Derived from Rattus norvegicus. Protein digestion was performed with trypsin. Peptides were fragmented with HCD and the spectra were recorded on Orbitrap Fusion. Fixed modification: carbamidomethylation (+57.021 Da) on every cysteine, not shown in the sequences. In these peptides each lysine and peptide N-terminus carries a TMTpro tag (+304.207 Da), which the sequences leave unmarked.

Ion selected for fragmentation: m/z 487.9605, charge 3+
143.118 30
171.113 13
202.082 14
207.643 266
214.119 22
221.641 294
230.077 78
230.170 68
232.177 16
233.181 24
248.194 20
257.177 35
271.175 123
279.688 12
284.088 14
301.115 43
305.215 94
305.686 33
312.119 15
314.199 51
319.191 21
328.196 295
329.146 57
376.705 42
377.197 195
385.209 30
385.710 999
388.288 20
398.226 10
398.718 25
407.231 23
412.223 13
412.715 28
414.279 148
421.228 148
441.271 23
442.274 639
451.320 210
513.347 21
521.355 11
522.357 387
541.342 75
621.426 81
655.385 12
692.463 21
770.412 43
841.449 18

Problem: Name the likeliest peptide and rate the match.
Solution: HVNDAVAK (prob. 99%)

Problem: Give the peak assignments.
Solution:
* 143.118 = internal AV-CO
* 171.113 = internal AV
* 202.082 = internal ND-CO
* 214.119 = internal VN
* 221.641 = b1++
* 230.077 = internal ND
* 271.175 = b2++
* 301.115 = internal NDA
* 305.215 = intact tag
* 319.191 = b3-H2O++
* 328.196 = b3++
* 329.146 = internal VND
* 376.705 = b4-H2O++
* 377.197 = b4-NH3++
* 385.710 = b4++
* 412.223 = b5-H2O++
* 412.715 = b5-NH3++
* 414.279 = a1
* 421.228 = b5++
* 442.274 = b1
* 451.320 = y1
* 513.347 = a2
* 522.357 = y2
* 541.342 = b2
* 621.426 = y3
* 655.385 = b3
* 692.463 = y4
* 770.412 = b4
* 841.449 = b5

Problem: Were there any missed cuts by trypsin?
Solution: No missed sites.

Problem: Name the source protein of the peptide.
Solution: Succinate-semialdehyde dehydrogenase, mitochondrial (Aldh5a1, P51650), residues 383 to 390.

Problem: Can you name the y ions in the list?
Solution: y1, y2, y3 and y4.